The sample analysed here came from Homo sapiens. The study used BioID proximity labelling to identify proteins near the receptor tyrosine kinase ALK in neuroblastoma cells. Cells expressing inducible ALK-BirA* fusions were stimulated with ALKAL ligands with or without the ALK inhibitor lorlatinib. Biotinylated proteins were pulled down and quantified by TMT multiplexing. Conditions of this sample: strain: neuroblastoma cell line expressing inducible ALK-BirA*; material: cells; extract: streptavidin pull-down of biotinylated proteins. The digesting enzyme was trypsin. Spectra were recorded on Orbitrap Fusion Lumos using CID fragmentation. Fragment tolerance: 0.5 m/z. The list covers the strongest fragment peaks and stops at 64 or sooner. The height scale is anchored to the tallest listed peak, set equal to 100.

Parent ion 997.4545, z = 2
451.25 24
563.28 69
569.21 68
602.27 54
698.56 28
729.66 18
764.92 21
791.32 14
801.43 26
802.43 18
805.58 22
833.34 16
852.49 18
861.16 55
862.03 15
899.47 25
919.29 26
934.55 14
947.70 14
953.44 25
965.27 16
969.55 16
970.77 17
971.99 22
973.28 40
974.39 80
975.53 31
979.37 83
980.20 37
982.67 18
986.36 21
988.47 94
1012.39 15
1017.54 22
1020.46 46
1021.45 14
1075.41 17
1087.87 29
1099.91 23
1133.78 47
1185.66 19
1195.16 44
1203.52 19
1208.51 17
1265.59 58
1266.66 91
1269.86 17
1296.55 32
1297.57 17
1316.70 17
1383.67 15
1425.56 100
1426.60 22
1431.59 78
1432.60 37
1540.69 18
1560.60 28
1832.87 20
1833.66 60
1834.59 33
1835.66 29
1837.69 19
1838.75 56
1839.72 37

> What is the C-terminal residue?
R, arginine.

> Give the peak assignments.
563.28 = y4, 791.32 = y6, 919.29 = y7, 1020.46 = y8, 1296.55 = y10, 1425.56 = y11, 1540.69 = y12, 569.21 = b2, 861.16 = b4, 974.39 = b5, 1075.41 = b6, 1203.52 = b7, 1316.70 = b8, 1431.59 = b9, 1560.60 = b10, 451.25 = y7-H2O(2+), 833.34 = a4, 988.47 = p-H2O(2+), 862.03 = b4 isotope, 975.53 = b5 isotope, 1021.45 = y8 isotope, 1297.57 = y10 isotope, 1426.60 = y11 isotope, 1432.60 = b9 isotope

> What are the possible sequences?
[+304.2071]-C[+45.9877]DEYITQLDEMQR 99%

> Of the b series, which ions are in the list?
b2, b4, b5, b6, b7, b8, b9 and b10.

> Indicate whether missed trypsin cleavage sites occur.
The peptide contains none.

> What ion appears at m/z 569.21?
The identity of the m/z 569.21 peak is b2: the first 2 residues (CD), charge 1+.

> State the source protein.
Protein bicaudal D homolog 2 (BICD2, Q8TD16), residues 754 to 766.